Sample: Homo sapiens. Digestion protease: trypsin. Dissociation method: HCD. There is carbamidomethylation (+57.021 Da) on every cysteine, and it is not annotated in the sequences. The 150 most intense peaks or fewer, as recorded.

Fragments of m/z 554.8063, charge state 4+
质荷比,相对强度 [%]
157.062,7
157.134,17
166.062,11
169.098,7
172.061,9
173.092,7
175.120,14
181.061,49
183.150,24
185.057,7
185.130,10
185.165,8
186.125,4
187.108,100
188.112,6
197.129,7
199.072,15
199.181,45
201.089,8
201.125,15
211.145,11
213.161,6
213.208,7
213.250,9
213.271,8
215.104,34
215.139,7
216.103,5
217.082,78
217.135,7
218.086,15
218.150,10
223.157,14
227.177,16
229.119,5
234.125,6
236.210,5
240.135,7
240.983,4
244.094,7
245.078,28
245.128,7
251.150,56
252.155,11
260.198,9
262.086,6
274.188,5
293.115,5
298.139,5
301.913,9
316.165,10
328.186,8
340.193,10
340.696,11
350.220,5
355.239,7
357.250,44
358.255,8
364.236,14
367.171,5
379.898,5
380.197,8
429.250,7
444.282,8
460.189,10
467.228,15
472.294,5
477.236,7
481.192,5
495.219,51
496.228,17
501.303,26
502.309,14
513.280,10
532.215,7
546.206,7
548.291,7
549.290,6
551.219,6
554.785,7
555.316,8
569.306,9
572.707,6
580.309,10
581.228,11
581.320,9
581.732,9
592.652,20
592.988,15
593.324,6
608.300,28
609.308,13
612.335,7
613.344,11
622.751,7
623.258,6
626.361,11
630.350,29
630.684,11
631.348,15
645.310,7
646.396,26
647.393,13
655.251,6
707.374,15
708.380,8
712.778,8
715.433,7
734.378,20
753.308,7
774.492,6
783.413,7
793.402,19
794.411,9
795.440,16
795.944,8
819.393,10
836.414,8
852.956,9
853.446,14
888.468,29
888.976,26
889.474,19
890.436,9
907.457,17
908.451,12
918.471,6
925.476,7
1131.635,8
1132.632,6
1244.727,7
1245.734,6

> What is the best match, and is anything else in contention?
1. DVIIADCGKIEVEKPFAIAK	0.99

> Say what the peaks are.
mz,ion
187.108,a2
188.112,a2 isotope
201.125,y2-17
215.104,b2
218.150,y2
316.165,internal-PFA
328.186,b3
429.250,internal-PFAI
460.189,internal-IADC
592.652,y16(3+)
592.988,y16(3+) isotope
593.324,y16(3+) 2nd isotope
630.350,y17(3+)
630.684,y17(3+) isotope
646.396,y6
715.433,y13(2+)
774.492,y7
795.440,y14(2+)
795.944,y14(2+) isotope
852.956,y15(2+)
888.468,y16(2+)
888.976,y16(2+) isotope
889.474,y16(2+) 2nd isotope
1131.635,y10
1132.632,y10 isotope
1244.727,y11
1245.734,y11 isotope

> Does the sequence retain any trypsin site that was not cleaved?
The count is 1, after K9.

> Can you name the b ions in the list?
b2 and b3.

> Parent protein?
Peptidyl-prolyl cis-trans isomerase B (PPIB, P23284), residues 196 to 215.